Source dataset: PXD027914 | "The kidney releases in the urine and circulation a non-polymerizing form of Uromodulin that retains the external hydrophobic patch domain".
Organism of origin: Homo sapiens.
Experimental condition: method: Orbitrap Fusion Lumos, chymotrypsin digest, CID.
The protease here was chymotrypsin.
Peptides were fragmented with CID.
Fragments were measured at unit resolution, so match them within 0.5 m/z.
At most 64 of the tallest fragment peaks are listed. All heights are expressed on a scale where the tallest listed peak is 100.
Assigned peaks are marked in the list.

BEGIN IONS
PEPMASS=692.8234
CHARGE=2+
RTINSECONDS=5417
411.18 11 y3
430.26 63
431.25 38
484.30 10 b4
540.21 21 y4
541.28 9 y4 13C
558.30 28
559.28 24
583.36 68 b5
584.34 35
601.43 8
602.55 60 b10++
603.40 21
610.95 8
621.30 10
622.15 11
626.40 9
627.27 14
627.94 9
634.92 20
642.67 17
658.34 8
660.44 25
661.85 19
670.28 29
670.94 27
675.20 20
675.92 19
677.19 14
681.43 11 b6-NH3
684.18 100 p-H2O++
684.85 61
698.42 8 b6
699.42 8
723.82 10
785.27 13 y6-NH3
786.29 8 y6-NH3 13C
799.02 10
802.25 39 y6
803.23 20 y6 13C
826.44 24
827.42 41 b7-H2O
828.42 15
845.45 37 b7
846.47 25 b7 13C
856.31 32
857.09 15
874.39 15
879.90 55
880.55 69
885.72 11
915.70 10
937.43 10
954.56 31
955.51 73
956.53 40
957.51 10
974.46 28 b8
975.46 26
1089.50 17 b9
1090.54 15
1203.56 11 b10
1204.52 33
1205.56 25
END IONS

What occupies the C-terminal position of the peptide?
Y = tyrosine.

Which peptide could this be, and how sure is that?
{"RVDLVDFEDNY": "very high"}